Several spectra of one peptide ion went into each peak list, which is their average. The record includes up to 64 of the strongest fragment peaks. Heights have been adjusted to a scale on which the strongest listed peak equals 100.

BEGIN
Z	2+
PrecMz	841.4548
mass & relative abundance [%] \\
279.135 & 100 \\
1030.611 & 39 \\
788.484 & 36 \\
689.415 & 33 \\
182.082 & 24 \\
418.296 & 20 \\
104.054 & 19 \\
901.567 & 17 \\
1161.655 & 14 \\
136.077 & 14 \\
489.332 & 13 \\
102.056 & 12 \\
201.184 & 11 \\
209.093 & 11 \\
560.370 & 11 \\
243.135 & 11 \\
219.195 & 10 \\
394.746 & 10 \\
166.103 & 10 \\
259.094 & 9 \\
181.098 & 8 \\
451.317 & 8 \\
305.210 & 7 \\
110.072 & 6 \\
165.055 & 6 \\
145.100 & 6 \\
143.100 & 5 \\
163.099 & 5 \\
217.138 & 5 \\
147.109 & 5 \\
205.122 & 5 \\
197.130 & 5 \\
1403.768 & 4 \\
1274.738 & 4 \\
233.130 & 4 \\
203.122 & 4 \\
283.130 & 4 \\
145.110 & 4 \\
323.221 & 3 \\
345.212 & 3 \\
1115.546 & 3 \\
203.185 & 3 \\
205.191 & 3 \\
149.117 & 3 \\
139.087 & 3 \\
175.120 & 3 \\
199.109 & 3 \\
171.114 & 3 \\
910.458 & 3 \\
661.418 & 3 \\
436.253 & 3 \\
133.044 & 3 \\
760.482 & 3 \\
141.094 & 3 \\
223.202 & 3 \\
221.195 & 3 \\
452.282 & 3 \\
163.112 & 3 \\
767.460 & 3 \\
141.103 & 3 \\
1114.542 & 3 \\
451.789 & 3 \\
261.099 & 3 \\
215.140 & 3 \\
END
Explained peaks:
immonium E: 102.056
immonium M: 104.054
immonium Y: 136.077
y1: 182.082
int. LE-CO: 215.140
int. LE: 243.135
y2: 279.135
intact tag: 305.210
b1: 418.296
b2: 489.332
b3: 560.370
a4: 661.418
b4: 689.415
a5: 760.482
b5: 788.484
b6: 901.567
b7: 1030.611
b8: 1161.655
b9: 1274.738
b10: 1403.768
First choice: [+304.2054]-LAAEVLEMIEPY
ID confidence: secure, 99%
PTMs: an iTRAQ 8-plex tag on the N-terminus
Explained intensity: 65%

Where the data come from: The sample is from Escherichia coli. The spectra were recorded with HCD fragmentation.